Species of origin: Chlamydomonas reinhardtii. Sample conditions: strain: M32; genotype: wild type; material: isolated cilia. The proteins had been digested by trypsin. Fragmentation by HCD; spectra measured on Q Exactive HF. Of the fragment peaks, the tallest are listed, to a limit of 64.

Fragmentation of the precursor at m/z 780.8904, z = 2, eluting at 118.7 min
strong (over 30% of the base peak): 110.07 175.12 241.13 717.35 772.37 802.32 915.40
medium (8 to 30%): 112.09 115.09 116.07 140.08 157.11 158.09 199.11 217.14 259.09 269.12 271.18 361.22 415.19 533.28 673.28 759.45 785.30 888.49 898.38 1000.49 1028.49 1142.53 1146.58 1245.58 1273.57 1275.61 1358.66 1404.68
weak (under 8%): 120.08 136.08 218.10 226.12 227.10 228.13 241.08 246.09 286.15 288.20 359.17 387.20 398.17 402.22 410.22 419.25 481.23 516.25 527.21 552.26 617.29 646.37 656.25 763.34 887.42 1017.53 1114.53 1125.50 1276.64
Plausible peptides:
  REEEEELINMLR (high, 99%)
PTMs: none; Intensity explained: 66%; Cleavages seen: 11 of 11; Taxon: Chlamydomonas reinhardtii; Neutral mass: 1559.766 Da; Residues whose order the peaks leave open: none
Fragment matches:
ion	m/z
immonium R-NH3	112.09
y1-H2O	157.11
y1-NH3	158.09
y1	175.12
internal-NM-CO	218.10
internal-IN	228.13
internal-EE-H2O	241.08
internal-NM	246.09
internal-EE	259.09
b2-NH3	269.12
y2-NH3	271.18
b2	286.15
y2	288.20
internal-INM	359.17
a3	387.20
b3-NH3	398.17
y3-NH3	402.22
b3	415.19
y3	419.25
y4-NH3	516.25
b4-NH3	527.21
y4	533.28
y5	646.37
b5-NH3	656.25
b5	673.28
y6	759.45
parent-NH3^2	772.37
b6-NH3	785.30
b6	802.32
y7	888.49
b7-NH3	898.38
b7	915.40
y8-NH3	1000.49
y8	1017.53
b8	1028.49
a9	1114.53
b9-NH3	1125.50
b9	1142.53
y9	1146.58
a10	1245.58
b10	1273.57
y10	1275.61
y11	1404.68